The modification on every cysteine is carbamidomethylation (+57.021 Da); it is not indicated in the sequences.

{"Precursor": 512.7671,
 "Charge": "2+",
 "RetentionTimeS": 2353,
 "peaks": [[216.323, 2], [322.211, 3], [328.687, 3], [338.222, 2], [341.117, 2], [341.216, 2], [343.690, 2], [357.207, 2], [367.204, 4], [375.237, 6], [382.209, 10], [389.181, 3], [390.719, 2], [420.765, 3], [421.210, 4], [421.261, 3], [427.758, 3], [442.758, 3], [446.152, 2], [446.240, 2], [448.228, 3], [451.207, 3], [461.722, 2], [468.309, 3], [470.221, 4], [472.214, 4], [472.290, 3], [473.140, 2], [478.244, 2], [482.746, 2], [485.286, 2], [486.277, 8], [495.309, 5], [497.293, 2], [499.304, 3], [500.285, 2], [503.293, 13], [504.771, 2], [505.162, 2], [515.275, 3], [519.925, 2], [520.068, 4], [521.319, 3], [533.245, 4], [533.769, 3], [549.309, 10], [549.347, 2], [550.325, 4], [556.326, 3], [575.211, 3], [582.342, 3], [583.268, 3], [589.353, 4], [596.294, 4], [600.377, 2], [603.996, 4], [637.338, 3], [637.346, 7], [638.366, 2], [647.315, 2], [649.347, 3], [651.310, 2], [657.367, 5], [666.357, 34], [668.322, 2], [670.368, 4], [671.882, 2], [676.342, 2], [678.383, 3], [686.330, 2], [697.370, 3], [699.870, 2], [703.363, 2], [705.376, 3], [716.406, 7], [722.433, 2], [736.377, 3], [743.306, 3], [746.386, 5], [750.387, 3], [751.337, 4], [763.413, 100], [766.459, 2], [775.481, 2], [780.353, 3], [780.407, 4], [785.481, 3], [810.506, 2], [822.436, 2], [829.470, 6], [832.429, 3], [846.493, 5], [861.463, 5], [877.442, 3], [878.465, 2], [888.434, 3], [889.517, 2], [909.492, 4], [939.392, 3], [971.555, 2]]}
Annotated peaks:
y_3 +TVR	375.237
y_4 +Q	503.293
y_5 +Y	666.357
y_6 +P	763.413
y_6++	382.209
y_7 +N	877.442
b_6	751.337
y_4-H2O	485.286
y_6-NH3	746.386
internal PYQ	389.181
Ranking: {"FNPYQTVR": "99%"}
Calculated mass: 1023.5138 Da
Error: +5.7 ppm
Observed mass: 1023.520 Da
Order not shown by the fragments: V7-R8

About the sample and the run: This sample is of Chryseobacterium nematophagum origin. Conditions of this sample: material: culture supernatant (secreted proteins); time: overnight culture; extract: TCA precipitation. Proteins were proteolysed with trypsin. The experiment used timsTOF HT as its mass spectrometer.